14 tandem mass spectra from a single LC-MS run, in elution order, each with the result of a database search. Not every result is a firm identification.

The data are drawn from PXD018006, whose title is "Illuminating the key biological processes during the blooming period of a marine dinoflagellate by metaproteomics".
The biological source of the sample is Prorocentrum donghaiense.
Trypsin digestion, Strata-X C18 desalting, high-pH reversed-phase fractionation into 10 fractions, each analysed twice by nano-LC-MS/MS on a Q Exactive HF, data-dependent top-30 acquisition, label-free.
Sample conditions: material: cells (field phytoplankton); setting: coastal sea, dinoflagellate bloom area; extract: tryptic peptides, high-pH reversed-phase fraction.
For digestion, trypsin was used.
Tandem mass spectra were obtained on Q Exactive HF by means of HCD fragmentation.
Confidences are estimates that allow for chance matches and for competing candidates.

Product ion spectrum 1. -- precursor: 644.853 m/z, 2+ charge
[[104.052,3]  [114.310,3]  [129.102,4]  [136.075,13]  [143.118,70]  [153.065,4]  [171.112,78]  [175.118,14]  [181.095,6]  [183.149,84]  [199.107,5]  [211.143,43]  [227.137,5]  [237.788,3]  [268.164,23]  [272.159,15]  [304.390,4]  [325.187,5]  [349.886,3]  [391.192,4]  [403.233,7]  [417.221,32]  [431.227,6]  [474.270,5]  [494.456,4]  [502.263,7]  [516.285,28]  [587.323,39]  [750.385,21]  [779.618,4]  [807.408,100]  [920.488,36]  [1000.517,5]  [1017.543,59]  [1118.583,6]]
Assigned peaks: 417.221 = y(4) | 516.285 = y(5) | 587.323 = y(6) | 750.385 = y(7) | 807.408 = y(8) | 920.488 = y(9) | 1017.543 = y(10) | 1118.583 = y(11) | 171.112 = b(2) | 272.159 = b(3) | 1000.517 = y(10)-NH3 | 143.118 = a(2) | 181.095 = internal TP-H2O | 183.149 = internal PL-CO | 199.107 = internal TP | 211.143 = internal PL | 268.164 = internal PLG | 431.227 = internal PLGY | 502.263 = internal PLGYA | 136.075 = imm. Y
Putative IDs: {"GITPLGYAVGGNR[Methyl]": "tentative"}

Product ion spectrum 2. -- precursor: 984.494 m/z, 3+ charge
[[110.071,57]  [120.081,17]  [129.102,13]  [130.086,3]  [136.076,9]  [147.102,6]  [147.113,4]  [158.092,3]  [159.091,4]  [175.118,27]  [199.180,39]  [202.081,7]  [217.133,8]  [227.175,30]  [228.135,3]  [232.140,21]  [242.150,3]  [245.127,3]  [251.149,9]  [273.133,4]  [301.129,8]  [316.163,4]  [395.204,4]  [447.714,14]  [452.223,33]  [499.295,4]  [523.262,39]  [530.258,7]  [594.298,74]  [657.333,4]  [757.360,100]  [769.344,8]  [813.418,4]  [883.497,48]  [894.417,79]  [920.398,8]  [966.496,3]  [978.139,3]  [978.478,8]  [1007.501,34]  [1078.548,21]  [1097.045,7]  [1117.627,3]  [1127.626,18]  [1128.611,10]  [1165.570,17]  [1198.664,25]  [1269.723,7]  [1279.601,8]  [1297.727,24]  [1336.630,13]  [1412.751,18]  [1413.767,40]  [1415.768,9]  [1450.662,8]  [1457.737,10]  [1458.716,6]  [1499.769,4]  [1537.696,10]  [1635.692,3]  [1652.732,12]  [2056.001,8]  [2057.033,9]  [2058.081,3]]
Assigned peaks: 175.118 = y(1) | 232.140 = y(2) | 395.204 = y(3) | 452.223 = y(4) | 523.262 = y(5) | 594.298 = y(6) | 757.360 = y(7) | 894.417 = y(8) | 447.714 = y(8)++ | 1007.501 = y(9) | 1078.548 = y(10) | 1165.570 = y(11) | 1279.601 = y(12) | 1336.630 = y(13) | 1450.662 = y(14) | 1537.696 = y(15) | 1652.732 = y(16) | 227.175 = b(2) | 883.497 = b(8) | 1127.626 = b(10) | 1198.664 = b(11) | 1297.727 = b(12) | 1412.751 = b(13) | 1499.769 = b(14) | 1097.045 = b(21)++ | 158.092 = y(1)-NH3 | 1635.692 = y(16)-NH3 | 199.180 = a(2) | 1269.723 = a(12) | 978.139 = prec-NH3+++ | 202.081 = internal SN | 217.133 = internal PF-CO | 245.127 = internal PF | 251.149 = internal LH | 273.133 = internal HY-CO | 301.129 = internal HY | 316.163 = internal PFA | 530.258 = internal PFAVD | 110.071 = imm. H | 120.081 = imm. F | 136.076 = imm. Y | 978.478 = prec-NH3+++ iso1
Putative IDs: {"LLLDSRANPFAVDSNGNSALHYAAGYGR via the M+2 peak": "firm"}

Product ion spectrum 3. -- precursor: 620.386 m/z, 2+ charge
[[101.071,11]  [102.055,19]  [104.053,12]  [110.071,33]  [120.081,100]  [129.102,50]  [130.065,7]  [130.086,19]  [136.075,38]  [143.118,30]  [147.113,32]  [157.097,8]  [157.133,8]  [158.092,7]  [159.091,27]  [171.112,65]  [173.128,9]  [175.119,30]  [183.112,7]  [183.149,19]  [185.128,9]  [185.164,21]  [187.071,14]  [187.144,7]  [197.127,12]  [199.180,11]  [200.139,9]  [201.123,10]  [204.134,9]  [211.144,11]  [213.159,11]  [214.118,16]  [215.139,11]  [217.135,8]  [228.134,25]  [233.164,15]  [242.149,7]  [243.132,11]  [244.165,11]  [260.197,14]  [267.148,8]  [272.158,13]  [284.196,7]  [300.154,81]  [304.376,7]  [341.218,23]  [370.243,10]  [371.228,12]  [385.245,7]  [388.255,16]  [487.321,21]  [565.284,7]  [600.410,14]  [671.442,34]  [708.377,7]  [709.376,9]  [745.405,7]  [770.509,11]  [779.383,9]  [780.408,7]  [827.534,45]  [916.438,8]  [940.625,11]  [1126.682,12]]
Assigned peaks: nothing assigned
Putative IDs: none found

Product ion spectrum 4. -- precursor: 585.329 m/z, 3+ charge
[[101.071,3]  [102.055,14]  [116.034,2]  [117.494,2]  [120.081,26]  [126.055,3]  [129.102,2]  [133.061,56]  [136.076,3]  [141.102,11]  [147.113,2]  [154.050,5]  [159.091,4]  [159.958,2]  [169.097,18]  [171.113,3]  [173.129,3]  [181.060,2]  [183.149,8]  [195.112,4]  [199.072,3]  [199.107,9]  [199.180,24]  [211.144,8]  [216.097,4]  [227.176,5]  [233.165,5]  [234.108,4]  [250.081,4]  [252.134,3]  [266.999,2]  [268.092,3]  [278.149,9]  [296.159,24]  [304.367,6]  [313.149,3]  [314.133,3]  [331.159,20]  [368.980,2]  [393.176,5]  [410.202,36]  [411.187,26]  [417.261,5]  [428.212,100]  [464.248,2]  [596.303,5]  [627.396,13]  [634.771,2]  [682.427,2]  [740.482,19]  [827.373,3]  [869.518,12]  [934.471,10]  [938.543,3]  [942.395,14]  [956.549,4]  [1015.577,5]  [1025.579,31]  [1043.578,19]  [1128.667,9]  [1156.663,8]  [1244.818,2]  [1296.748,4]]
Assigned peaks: 133.061 = y(1) | 234.108 = y(2) | 331.159 = y(3) | 428.212 = y(4) | 596.303 = y(6) | 417.261 = b(3) | 627.396 = b(5) | 740.482 = b(6) | 869.518 = b(7) | 956.549 = b(8) | 1043.578 = b(9) | 1156.663 = b(10) | 116.034 = y(1)-NH3 | 216.097 = y(2)-H2O | 313.149 = y(3)-H2O | 314.133 = y(3)-NH3 | 410.202 = y(4)-H2O | 411.187 = y(4)-NH3 | 938.543 = b(8)-H2O | 1025.579 = b(9)-H2O | 233.165 = a(2) | 1128.667 = a(10) | 141.102 = internal PA-CO | 169.097 = internal PA | 171.113 = internal PT-CO | 183.149 = internal PL-CO | 195.112 = internal PP | 199.107 = internal PT | 199.180 = internal LL-CO | 211.144 = internal PL | 227.176 = internal LL | 278.149 = internal PPT-H2O | 296.159 = internal PPT | 464.248 = internal PAPPT | 102.055 = imm. E | 120.081 = imm. F
Putative IDs: {"FLRPLLESSIPAPPTN via the M+2 peak": "firm"}

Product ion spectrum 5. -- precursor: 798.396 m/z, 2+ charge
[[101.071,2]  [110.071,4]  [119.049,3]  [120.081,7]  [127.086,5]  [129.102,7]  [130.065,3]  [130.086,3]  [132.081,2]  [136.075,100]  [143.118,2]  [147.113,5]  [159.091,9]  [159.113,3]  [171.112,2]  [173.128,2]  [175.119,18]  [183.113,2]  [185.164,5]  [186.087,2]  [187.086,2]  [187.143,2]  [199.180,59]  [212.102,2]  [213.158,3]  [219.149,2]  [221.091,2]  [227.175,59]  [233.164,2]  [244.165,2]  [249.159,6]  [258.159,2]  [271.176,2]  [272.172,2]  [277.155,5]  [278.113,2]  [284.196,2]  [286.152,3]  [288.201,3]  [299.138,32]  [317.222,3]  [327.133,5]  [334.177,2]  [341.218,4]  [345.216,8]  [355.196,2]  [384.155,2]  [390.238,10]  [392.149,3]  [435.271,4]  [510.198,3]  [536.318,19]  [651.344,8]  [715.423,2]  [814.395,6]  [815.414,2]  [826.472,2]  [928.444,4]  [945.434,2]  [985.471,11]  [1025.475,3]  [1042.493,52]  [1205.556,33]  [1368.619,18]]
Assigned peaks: 175.119 = y(1) | 288.201 = y(2) | 435.271 = y(3) | 536.318 = y(4) | 651.344 = y(5) | 928.444 = y(7) | 985.471 = y(8) | 1042.493 = y(9) | 1205.556 = y(10) | 1368.619 = y(11) | 227.175 = b(2) | 390.238 = b(3) | 271.176 = y(2)-NH3 | 1025.475 = y(9)-NH3 | 199.180 = a(2) | 221.091 = internal YG | 249.159 = internal LY-CO | 277.155 = internal LY | 278.113 = internal NY | 299.138 = internal YY-CO | 327.133 = internal YY | 384.155 = internal YYG | 120.081 = imm. F | 136.075 = imm. Y
Putative IDs: {"LLYYGGNYDTFLR via the M+1 peak": "firm"}

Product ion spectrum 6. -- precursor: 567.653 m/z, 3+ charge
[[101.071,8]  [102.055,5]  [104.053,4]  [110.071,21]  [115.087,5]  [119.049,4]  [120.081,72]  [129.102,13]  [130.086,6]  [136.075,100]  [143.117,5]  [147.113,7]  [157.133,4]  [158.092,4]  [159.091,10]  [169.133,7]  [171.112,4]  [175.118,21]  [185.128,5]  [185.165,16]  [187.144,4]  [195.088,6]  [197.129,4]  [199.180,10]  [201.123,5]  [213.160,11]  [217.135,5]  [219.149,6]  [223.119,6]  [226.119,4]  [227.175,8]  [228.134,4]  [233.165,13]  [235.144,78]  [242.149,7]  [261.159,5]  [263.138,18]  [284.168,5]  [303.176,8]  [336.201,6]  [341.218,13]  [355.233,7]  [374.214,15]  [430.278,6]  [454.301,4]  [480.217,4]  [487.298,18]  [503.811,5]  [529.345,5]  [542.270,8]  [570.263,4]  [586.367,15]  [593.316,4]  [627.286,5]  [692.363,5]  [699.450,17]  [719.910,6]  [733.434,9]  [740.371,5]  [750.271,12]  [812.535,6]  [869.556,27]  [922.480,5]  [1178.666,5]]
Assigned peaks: 175.118 = y(1) | 303.176 = y(3) | 374.214 = y(4) | 487.298 = y(5) | 586.367 = y(6) | 699.450 = y(7) | 812.535 = y(8) | 869.556 = y(9) | 503.811 = y(10)++ | 1178.666 = y(12) | 719.910 = y(14)++ | 263.138 = b(2) | 158.092 = y(1)-NH3 | 235.144 = a(2) | 143.117 = internal GI-CO | 157.133 = internal LA-CO | 171.112 = internal GI | 185.128 = internal LA | 185.165 = internal IV-CO | 195.088 = internal GH | 199.180 = internal II-CO | 213.160 = internal IV | 227.175 = internal II | 233.165 = internal FL-CO | 261.159 = internal FL | 355.233 = internal VLAA | 110.071 = imm. H | 120.081 = imm. F | 136.075 = imm. Y
Putative IDs: {"YVFLDGHGIIVLAAGR": "fair"}

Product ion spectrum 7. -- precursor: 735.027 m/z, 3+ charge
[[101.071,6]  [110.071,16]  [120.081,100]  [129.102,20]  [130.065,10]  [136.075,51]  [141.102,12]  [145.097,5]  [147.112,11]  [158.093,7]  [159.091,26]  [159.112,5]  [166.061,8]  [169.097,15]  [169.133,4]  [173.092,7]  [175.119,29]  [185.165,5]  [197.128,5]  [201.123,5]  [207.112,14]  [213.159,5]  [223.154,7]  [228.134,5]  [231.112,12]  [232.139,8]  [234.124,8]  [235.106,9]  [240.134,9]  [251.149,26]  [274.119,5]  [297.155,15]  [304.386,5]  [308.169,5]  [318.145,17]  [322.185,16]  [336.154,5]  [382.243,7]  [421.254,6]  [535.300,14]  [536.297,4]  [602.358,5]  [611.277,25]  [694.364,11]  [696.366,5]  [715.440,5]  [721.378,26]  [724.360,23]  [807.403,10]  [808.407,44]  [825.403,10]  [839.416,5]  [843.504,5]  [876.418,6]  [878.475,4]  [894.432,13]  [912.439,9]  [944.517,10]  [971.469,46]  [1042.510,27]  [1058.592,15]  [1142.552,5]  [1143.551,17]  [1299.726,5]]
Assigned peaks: 175.119 = y(1) | 322.185 = y(2) | 421.254 = y(3) | 535.300 = y(4) | 721.378 = y(5) | 808.407 = y(6) | 971.469 = y(7) | 1042.510 = y(8) | 1143.551 = y(9) | 251.149 = b(2) | 308.169 = b(3) | 611.277 = b(6) | 724.360 = b(7) | 825.403 = b(8) | 912.439 = b(9) | 158.093 = y(1)-NH3 | 807.403 = b(8)-H2O | 894.432 = b(9)-H2O | 1142.552 = b(11)-H2O | 223.154 = a(2) | 696.366 = a(7) | 145.097 = internal TA-CO | 173.092 = internal TA | 207.112 = internal SF-CO | 235.106 = internal SF | 274.119 = internal SW | 318.145 = internal TSF-H2O | 336.154 = internal TSF | 110.071 = imm. H | 120.081 = imm. F | 136.075 = imm. Y | 159.091 = imm. W
Putative IDs: {"LHGSTDITSFTAYSWNVFR via the M+1 peak": "firm"}

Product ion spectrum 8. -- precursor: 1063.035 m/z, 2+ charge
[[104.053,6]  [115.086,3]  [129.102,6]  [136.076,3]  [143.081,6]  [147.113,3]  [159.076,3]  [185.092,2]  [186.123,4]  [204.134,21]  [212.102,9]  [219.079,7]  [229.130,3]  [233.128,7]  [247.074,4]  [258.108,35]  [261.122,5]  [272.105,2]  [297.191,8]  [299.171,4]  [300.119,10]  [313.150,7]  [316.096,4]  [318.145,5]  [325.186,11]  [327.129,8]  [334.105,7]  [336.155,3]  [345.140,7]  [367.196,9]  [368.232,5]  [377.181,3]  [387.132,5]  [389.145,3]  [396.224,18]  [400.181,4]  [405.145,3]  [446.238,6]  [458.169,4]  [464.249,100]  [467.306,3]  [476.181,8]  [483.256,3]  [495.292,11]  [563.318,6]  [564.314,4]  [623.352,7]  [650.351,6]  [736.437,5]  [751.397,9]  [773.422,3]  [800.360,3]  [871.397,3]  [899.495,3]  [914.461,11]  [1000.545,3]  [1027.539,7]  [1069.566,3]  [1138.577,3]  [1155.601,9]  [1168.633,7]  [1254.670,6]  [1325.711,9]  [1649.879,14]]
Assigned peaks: 147.113 = y(1) | 204.134 = y(2) | 367.196 = y(3) | 464.249 = y(4) | 563.318 = y(5) | 650.351 = y(6) | 751.397 = y(7) | 914.461 = y(8) | 1027.539 = y(9) | 1155.601 = y(10) | 1254.670 = y(11) | 1325.711 = y(12) | 1649.879 = y(16) | 143.081 = b(2) | 258.108 = b(3) | 389.145 = b(4) | 476.181 = b(5) | 800.360 = b(9) | 871.397 = b(10) | 129.102 = y(1)-H2O | 186.123 = y(2)-H2O | 446.238 = y(4)-H2O | 1138.577 = y(10)-NH3 | 458.169 = b(5)-H2O | 115.086 = a(2) | 185.092 = internal SP | 212.102 = internal PGG | 219.079 = internal MS | 233.128 = internal PY-CO | 247.074 = internal DM | 261.122 = internal PY | 299.171 = internal AVQ | 316.096 = internal DMS-H2O | 318.145 = internal PYG | 325.186 = internal PGGL | 334.105 = internal DMS | 396.224 = internal PGGLA | 405.145 = internal ADMS | 495.292 = internal PGGLAV | 104.053 = imm. M | 136.076 = imm. Y
Putative IDs: {"AADMSPGGLAVQLYTSVPYGK": "firm"}

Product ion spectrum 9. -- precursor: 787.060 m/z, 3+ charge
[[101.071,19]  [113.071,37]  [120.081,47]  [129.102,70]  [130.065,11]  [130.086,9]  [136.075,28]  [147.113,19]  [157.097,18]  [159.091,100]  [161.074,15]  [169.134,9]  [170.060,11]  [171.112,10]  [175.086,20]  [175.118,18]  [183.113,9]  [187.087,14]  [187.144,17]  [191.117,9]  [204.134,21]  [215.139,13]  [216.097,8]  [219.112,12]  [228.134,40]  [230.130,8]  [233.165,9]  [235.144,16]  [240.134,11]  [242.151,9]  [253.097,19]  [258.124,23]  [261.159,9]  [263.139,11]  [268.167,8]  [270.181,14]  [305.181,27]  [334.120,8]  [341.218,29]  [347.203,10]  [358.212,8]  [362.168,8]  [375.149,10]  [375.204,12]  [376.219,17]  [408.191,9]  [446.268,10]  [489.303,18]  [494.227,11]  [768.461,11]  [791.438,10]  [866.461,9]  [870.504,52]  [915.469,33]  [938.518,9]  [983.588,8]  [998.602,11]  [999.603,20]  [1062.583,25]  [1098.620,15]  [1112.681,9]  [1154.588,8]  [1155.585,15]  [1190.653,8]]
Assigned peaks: 147.113 = y(1) | 204.134 = y(2) | 305.181 = y(3) | 376.219 = y(4) | 489.303 = y(5) | 866.461 = y(8) | 1062.583 = y(10) | 375.149 = b(3) | 129.102 = y(1)-H2O | 130.086 = y(1)-NH3 | 358.212 = y(4)-H2O | 161.074 = a(2) | 101.071 = imm. Q | 120.081 = imm. F | 136.075 = imm. Y | 159.091 = imm. W
Putative IDs: {"GMWM[Oxidation]FLQQEKPVDYVLATGK via the M+2 peak": "fair"}

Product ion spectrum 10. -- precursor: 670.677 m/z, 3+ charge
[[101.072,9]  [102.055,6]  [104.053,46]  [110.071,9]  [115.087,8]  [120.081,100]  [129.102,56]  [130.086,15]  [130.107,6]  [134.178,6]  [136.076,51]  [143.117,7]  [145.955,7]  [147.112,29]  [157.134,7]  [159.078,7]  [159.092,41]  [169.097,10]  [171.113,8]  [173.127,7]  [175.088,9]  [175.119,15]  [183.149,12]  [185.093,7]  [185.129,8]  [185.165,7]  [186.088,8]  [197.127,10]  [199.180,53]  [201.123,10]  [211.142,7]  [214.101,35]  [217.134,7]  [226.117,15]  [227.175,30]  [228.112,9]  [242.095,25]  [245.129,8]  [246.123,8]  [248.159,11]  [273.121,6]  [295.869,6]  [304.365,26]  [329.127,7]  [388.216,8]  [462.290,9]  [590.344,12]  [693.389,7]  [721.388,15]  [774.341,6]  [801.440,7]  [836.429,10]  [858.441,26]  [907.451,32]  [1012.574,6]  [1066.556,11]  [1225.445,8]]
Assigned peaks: 147.112 = y(1) | 248.159 = y(2) | 462.290 = y(4) | 590.344 = y(6) | 721.388 = y(7) | 907.451 = y(9) | 227.175 = b(2) | 858.441 = b(9) | 129.102 = y(1)-H2O | 130.086 = y(1)-NH3 | 693.389 = b(8)-H2O | 199.180 = a(2) | 226.117 = internal AGP | 104.053 = imm. M | 130.107 = y(1)-H2O iso1
Putative IDs: {"ILAGPSATM[Oxidation]LMADMGATITK via the M+1 peak": "fair", "ILAGPSATMLM[Oxidation]ADMGATITK via the M+1 peak": "speculative"}
Positional isomers that this scan does not fully resolve.

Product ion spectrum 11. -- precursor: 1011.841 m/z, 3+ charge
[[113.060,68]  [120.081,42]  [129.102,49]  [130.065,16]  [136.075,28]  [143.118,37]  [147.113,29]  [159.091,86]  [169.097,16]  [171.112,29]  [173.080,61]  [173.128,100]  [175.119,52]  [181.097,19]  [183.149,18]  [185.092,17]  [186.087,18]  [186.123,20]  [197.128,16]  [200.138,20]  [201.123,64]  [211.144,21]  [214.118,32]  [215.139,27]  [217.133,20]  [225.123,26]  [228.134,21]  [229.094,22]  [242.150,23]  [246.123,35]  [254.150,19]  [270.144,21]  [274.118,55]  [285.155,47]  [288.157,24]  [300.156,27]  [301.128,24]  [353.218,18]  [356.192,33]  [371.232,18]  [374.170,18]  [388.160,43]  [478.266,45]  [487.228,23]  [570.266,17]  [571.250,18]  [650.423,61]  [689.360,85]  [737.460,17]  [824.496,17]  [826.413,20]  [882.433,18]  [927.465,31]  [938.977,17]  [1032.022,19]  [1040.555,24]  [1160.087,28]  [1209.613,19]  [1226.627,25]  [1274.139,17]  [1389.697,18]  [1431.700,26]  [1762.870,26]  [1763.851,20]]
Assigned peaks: 147.113 = y(1) | 478.266 = y(4) | 689.360 = y(6) | 826.413 = y(7) | 927.465 = y(8) | 1040.555 = y(9) | 1226.627 = y(10) | 1389.697 = y(11) | 1762.870 = y(14) | 201.123 = b(2) | 288.157 = b(3) | 129.102 = y(1)-H2O | 1209.613 = y(10)-NH3 | 270.144 = b(3)-H2O | 570.266 = b(5)-H2O | 571.250 = b(5)-NH3 | 173.128 = a(2) | 242.150 = internal VAA | 285.155 = internal NVA | 356.192 = internal NVAA | 374.170 = internal PFE | 388.160 = internal SWN | 487.228 = internal VSWN | 120.081 = imm. F | 136.075 = imm. Y | 159.091 = imm. W
Putative IDs: {"TVSWNVAAVNNNPFEYWITHPNPAYK via the M+1 peak": "fair", "TVSWNVAAVN[Deamidated]NNPFEYWITHPNPAYK": "speculative", "TVSWNVAAVNN[Deamidated]NPFEYWITHPNPAYK": "speculative"}
The 1 Da shift has two readings: isotope or deamidation.

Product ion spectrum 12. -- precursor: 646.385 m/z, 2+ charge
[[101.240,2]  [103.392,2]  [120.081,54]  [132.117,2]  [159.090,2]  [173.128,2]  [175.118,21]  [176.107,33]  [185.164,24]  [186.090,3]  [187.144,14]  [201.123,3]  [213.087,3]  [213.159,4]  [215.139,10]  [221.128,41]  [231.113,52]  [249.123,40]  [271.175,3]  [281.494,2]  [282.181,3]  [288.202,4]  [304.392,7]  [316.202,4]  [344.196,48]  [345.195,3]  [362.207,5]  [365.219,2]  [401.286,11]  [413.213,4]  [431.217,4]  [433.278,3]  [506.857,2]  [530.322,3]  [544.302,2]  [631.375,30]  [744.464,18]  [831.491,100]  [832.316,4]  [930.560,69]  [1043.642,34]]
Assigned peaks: 175.118 = y(1) | 288.202 = y(2) | 401.286 = y(3) | 530.322 = y(4) | 744.464 = y(6) | 831.491 = y(7) | 930.560 = y(8) | 1043.642 = y(9) | 271.175 = y(2)-NH3
Putative IDs: {"VM[Oxidation]LVSTLELIR via the M+2 peak": "good"}

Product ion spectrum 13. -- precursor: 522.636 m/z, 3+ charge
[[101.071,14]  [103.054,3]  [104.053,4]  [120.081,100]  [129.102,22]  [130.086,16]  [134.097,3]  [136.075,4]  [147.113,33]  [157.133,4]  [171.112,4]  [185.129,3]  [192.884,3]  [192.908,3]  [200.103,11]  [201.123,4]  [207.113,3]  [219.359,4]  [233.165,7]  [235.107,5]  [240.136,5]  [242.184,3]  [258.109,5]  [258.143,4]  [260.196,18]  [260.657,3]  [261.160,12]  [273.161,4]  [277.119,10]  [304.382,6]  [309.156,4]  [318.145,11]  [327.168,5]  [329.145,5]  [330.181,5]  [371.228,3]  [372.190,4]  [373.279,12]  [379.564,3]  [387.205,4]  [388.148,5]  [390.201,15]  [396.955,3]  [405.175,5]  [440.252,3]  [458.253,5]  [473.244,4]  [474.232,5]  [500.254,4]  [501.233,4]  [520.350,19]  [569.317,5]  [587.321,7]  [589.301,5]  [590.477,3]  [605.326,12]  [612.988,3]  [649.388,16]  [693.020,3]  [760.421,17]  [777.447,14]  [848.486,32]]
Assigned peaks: 147.113 = y(1) | 260.196 = y(2) | 373.279 = y(3) | 520.350 = y(4) | 649.388 = y(5) | 777.447 = y(6) | 848.486 = y(7) | 171.112 = b(2) | 371.228 = b(4) | 458.253 = b(5) | 605.326 = b(6) | 129.102 = y(1)-H2O | 130.086 = y(1)-NH3 | 760.421 = y(6)-NH3 | 440.252 = b(5)-H2O | 587.321 = b(6)-H2O | 242.184 = a(3) | 157.133 = internal LA-CO | 185.129 = internal LA | 200.103 = internal AQ | 201.123 = internal VT | 207.113 = internal SF-CO | 233.165 = internal FL-CO | 235.107 = internal SF | 258.109 = internal QE | 258.143 = internal GVT | 261.160 = internal FL | 277.119 = internal EF | 329.145 = internal AQE | 372.190 = internal EFL-H2O | 390.201 = internal EFL | 405.175 = internal QEF | 101.071 = imm. Q | 120.081 = imm. F
Putative IDs: {"IGVTSFLAQEFLLK": "firm"}

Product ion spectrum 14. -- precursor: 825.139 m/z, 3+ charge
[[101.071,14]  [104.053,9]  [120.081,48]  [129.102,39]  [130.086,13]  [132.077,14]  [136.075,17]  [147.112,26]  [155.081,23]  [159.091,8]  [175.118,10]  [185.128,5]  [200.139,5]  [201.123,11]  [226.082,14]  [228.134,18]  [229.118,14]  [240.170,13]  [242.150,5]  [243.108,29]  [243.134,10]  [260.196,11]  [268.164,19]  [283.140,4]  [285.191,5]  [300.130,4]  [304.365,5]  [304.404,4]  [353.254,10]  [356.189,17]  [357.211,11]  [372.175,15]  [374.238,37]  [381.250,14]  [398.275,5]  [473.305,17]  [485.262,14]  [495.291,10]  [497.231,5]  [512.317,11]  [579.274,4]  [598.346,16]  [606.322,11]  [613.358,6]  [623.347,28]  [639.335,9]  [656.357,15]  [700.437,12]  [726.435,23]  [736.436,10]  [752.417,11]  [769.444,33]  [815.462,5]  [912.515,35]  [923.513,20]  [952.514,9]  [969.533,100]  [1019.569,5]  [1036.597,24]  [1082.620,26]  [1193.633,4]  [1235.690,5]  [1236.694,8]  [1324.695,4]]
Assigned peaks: 147.112 = y(1) | 260.196 = y(2) | 374.238 = y(3) | 473.305 = y(4) | 700.437 = y(6) | 815.462 = y(7) | 912.515 = y(8) | 969.533 = y(9) | 1082.620 = y(10) | 285.191 = b(2) | 656.357 = b(5) | 769.444 = b(6) | 923.513 = b(8) | 1036.597 = b(9) | 129.102 = y(1)-H2O | 130.086 = y(1)-NH3 | 357.211 = y(3)-NH3 | 952.514 = y(9)-NH3 | 1193.633 = y(11)-NH3 | 268.164 = b(2)-NH3 | 639.335 = b(5)-NH3 | 752.417 = b(6)-NH3 | 1019.569 = b(9)-NH3 | 155.081 = internal PG | 200.139 = internal IN-CO | 228.134 = internal IN | 242.150 = internal QL | 243.108 = internal NQ | 243.134 = internal LE | 356.189 = internal INQ | 372.175 = internal LEE | 381.250 = internal LLPG | 485.262 = internal LEEL | 495.291 = internal PGIIN | 623.347 = internal PGIINQ | 101.071 = imm. Q
Putative IDs: {"K[Carbamyl]LEELLPGIINQLGPDNLVNLK": "fair", "[Carbamyl]-KLEELLPGIINQLGPDNLVNLK": "speculative"}
Positional isomers that this scan does not fully resolve.